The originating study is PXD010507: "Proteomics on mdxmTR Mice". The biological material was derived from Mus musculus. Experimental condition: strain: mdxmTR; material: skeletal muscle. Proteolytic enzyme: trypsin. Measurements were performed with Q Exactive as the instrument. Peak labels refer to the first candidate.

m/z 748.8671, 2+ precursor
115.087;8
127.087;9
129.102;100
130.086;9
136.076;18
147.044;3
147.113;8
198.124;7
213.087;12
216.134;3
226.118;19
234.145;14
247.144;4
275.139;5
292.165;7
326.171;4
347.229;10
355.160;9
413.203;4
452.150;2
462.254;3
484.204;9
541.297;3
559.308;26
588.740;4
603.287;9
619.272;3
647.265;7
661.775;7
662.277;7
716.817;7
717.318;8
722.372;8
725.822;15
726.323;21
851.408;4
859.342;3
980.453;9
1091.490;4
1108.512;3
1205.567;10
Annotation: y_1 = 147.113; y_2 = 234.145; y_3 = 347.229; y_4 = 462.254; y_5 = 559.308; y_6 = 722.372; y_7 = 851.408; y_8 = 980.453; y_9 = 1108.512; y_10 = 1205.567; y_10^2 = 603.287; b_2 = 292.165; y_1-H2O = 129.102; y_1-NH3 = 130.086; y_2-H2O = 216.134; y_5-H2O = 541.297; y_9-NH3 = 1091.490; b_2-NH3 = 275.139; internal PDL = 326.171; internal PQE = 355.160; internal PDLS = 413.203; internal PQEE = 484.204; internal PQEEY = 647.265; Y immonium = 136.076
Proposed sequence: YKPQEEYPDLSK - 99%
Elemental formula: C68H101N15O23
Theoretical neutral mass: 1495.7195 Da
Precursor mass error: +0.1 ppm
Bonds covered: 10 of 11
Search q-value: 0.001
Precursor neutral mass: 1495.720 Da
Cleavage: one end was not made by the enzyme